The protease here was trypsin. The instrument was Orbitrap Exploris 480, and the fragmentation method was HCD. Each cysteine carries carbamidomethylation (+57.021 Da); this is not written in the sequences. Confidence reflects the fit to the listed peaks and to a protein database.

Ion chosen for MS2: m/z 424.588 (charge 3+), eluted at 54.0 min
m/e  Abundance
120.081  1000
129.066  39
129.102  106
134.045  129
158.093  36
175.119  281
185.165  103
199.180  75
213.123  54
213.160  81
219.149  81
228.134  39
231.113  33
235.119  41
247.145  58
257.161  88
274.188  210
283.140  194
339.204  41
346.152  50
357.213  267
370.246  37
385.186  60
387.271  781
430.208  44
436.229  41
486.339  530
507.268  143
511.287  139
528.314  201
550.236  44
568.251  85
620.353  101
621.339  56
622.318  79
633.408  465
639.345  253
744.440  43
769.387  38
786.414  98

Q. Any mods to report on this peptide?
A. No modification to report.

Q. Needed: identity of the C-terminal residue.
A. It is arginine (R).

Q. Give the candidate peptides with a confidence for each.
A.
- KVEPGQFVIVR (confident)

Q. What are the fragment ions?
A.
120.081,imm(F)
387.271,y3
486.339,y4
633.408,y5
175.119,y1
357.213,b3
639.345,b6
274.188,y2
283.140,internal PGQ
511.287,b5
185.165,internal VI-CO
786.414,b7
257.161,y2-NH3
213.160,internal VI
622.318,b6-NH3
247.145,b5-H2O^2
621.339,b6-H2O
430.208,internal PGQF
744.440,y6-NH3
339.204,b3-H2O
769.387,b7-NH3
370.246,y3-NH3
158.093,y1-NH3

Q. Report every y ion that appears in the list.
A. y1, y2, y3, y4 and y5.

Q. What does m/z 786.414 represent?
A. Ion b7 is the peak at m/z 786.414: the first 7 residues (KVEPGQF), charge 1+.

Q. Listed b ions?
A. b3, b5, b6 and b7.